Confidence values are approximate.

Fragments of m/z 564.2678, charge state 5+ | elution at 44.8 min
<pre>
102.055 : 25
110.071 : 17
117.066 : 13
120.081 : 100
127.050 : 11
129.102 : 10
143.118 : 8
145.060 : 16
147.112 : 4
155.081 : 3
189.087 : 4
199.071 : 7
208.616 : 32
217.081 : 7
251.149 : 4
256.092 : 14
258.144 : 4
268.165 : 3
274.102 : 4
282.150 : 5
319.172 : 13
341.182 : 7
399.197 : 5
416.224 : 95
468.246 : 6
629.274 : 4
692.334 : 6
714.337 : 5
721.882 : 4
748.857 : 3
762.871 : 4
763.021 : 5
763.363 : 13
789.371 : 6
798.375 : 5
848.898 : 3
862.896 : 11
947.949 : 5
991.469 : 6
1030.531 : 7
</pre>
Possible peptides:
#1 GSESGIFTN[Deamidated]TKESSSHHPGIAEFPSRG - 85%
Modifications: deamidation on N9
Molecular formula: C120H181N35O44
Theoretical neutral mass: 2816.3002 Da
Precursor mass error: +0.9 ppm
Share of listed intensity explained: 80%
Source protein: Fibrinogen alpha chain (FGA, P02671)
Position in protein: 548-574
Species: Homo sapiens
Order not fixed by the main ion series: G1-S2, S4-I6, F7-H17, P18-A21, S25-G27
Peak annotations:
| m/z | ion |
|---|---|
| 319.172 | y3 +SRG |
| 416.224 | y4 +P |
| 208.616 | y4^2 |
| 282.150 | y5^2 +F |
| 692.334 | y6 +E |
| 1030.531 | y10 |
| 763.021 | y21^3 |
| 145.060 | b2 +GS |
| 274.102 | b3 +E |
| 399.197 | y4-NH3 |
| 127.050 | b2-H2O |
| 256.092 | b3-H2O |
| 117.066 | a2 |
| 155.081 | int. PG |
| 189.087 | int. SE-CO |
| 199.071 | int. SE-H2O |
| 217.081 | int. SE |
| 258.144 | int. KE |
| 268.165 | int. PGI |
| 468.246 | int. PGIAE |
| 102.055 | Imm-E |
| 110.071 | Imm-H |
| 120.081 | Imm-F |

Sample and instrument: Sample species: Homo sapiens. Acquired with HCD fragmentation.